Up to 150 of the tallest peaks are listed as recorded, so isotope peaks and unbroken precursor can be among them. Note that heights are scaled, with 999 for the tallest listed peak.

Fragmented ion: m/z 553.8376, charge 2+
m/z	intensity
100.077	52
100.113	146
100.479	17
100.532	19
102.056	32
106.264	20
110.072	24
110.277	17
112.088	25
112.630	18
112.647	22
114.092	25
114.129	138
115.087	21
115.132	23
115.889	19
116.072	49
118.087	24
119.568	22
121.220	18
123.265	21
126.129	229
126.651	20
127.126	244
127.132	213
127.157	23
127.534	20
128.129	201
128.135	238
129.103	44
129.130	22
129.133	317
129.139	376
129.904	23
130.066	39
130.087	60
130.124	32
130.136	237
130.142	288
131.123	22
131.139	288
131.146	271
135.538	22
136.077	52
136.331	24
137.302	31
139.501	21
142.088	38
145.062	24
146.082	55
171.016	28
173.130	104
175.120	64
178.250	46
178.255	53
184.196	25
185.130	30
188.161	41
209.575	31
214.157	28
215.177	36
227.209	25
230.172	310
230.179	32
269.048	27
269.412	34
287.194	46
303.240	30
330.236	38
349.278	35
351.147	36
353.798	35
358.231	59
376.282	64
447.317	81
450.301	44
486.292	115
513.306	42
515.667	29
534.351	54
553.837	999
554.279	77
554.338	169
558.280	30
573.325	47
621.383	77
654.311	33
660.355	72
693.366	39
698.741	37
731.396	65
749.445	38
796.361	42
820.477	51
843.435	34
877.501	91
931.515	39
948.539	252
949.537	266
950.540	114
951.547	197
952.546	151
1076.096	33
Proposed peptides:
#1 [+229.1629]-GAQSSAK[+229.1629], probability 99%
Calculated monoisotopic mass: 1105.6497 Da; Precursor error: +9.9 ppm; Bonds covered: 6 of 6; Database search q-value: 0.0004; Protein match: Dak phosphatase (Dhaf_3837, B8FS65); Residues: 146-152; Protein's organism: Desulfitobacterium hafniense
Fragment assignments: 553.837 is precursor^2; 129.139 is tag reporter; 129.133 is tag reporter; 230.172 is intact tag; 130.142 is tag reporter; 131.139 is tag reporter; 131.146 is tag reporter; 127.126 is tag reporter; 128.135 is tag reporter; 130.136 is tag reporter; 126.129 is tag reporter; 127.132 is tag reporter; 128.129 is tag reporter; 554.338 is precursor^2 13C; 486.292 is b3; 447.317 is y2; 621.383 is y4; 660.355 is b5; 731.396 is b6; 376.282 is y1; 358.231 is b2; 534.351 is y3; 820.477 is y6; 573.325 is b4; 287.194 is b1; 749.445 is y5; 330.236 is a2; 129.130 is tag reporter

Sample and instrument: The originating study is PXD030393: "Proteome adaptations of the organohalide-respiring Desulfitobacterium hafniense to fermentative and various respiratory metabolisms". This sample is of Desulfitobacterium hafniense DCB-2 origin. The sample: strain: DCB-2; material: cells; extract: OFF-Gel peptide fraction; fraction: 12. Cleaved with trypsin. The fragmentation method was HCD, and the measurements were made on Orbitrap Fusion Lumos.